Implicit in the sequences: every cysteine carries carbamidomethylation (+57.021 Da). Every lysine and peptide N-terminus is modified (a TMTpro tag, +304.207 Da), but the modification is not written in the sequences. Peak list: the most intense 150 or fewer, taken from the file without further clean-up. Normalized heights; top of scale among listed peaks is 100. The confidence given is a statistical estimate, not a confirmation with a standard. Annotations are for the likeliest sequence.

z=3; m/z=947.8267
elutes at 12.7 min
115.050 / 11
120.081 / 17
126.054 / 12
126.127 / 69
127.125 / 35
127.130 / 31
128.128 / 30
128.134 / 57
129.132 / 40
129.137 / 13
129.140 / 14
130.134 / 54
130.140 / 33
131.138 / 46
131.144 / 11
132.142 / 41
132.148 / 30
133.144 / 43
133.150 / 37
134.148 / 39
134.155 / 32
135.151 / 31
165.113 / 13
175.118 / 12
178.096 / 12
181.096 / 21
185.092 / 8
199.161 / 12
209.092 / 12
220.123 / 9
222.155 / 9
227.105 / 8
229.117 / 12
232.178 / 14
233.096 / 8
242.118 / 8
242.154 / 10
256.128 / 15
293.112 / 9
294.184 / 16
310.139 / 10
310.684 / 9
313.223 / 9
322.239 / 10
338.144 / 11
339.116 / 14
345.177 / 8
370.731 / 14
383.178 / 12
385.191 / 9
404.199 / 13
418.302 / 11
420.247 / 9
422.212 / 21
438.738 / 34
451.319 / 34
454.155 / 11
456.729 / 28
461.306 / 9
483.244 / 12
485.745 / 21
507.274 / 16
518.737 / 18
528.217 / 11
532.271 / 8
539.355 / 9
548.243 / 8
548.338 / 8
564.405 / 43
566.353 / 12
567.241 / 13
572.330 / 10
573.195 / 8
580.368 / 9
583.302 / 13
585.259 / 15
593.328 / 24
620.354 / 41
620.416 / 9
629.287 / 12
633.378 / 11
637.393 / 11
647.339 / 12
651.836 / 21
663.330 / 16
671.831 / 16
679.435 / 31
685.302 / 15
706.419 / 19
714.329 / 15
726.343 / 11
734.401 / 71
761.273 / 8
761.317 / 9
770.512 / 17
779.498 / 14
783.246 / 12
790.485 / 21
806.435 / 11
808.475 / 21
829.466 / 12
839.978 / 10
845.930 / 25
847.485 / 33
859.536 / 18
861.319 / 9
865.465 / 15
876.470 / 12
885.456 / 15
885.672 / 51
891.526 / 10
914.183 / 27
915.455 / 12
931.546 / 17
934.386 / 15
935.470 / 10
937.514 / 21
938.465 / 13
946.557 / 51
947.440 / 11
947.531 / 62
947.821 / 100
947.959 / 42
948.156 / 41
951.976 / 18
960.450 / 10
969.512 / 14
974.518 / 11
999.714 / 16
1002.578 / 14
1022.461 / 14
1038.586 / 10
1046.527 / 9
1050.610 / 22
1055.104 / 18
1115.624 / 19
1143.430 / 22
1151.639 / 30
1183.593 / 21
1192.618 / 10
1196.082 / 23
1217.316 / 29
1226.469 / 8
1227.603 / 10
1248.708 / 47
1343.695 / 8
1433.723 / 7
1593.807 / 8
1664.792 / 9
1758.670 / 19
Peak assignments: 451.319: y1, 564.405: y2, 679.435: y3, 808.475: y4, 937.514: y5, 1050.610: y6, 1151.639: y7, 1248.708: y8, 420.247: b1, 507.274: b2, 620.354: b3, 734.401: b4, 847.485: b5, 1192.618: b8, 829.466: b5-H2O, 685.302: internal-PTLEED, 126.127: reporter, 127.125: reporter, 127.130: reporter, 128.128: reporter, 128.134: reporter, 129.132: reporter, 129.137: reporter, 129.140: reporter, 130.134: reporter, 130.140: reporter, 131.138: reporter, 131.144: reporter, 132.142: reporter, 132.148: reporter, 133.144: reporter, 133.150: reporter, 134.148: reporter, 134.155: reporter, 135.151: reporter
First choice: DSLNIVMDQGDTPTLEEDLK
Certainty: confident, 99%
Lower-ranked matches: none
Mods: only the fixed ones; Monoisotopic mass: 2840.4611 Da; Precursor mass error: -1.0 ppm; Bonds covered: 14 of 19; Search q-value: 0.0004

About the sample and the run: The sample analysed here came from Homo sapiens. Conditions of this sample: run type: fraction series; material: spinal cord tissue; extract: high-pH reversed-phase peptide fraction; fraction: 54. The peptides result from digestion with trypsin. Note that the data were acquired on Orbitrap Astral with HCD fragmentation.